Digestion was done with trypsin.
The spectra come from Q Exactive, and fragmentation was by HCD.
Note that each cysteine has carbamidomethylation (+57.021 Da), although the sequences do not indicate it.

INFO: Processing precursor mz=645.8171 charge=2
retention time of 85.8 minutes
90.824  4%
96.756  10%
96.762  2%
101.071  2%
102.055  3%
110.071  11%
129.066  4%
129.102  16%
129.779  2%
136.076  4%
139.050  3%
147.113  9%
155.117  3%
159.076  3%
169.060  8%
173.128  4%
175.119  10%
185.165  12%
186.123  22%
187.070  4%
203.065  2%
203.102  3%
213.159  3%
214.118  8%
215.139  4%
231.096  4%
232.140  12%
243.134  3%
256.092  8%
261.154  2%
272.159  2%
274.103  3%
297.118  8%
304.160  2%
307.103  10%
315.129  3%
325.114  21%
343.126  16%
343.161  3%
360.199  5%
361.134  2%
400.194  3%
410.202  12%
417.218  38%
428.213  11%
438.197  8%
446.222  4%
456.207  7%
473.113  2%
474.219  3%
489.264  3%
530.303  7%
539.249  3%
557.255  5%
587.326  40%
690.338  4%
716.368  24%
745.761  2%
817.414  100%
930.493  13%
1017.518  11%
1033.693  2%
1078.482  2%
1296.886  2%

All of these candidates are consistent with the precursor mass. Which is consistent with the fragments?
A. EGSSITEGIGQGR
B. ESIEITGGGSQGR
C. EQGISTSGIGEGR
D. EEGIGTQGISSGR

Pick A, EGSSITEGIGQGR. Count of matched b and y ions: 14 for A, 3 for B, 4 for C and 2 for D.

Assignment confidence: 99%
Peak identities: {"101.071": "immonium Q", "102.055": "a1", "159.076": "a2", "169.060": "b2-H2O", "175.119": "y1", "187.070": "b2", "203.102": "TE-CO internal", "215.139": "IT internal", "231.096": "TE internal", "232.140": "y2", "256.092": "b3-H2O", "274.103": "b3", "343.126": "b4-H2O", "360.199": "y3", "361.134": "b4", "400.194": "y4-NH3", "417.218": "y4", "446.222": "a5", "456.207": "b5-H2O", "474.219": "b5", "530.303": "y5", "557.255": "b6-H2O", "587.326": "y6", "716.368": "y7", "817.414": "y8", "930.493": "y9", "1017.518": "y10"}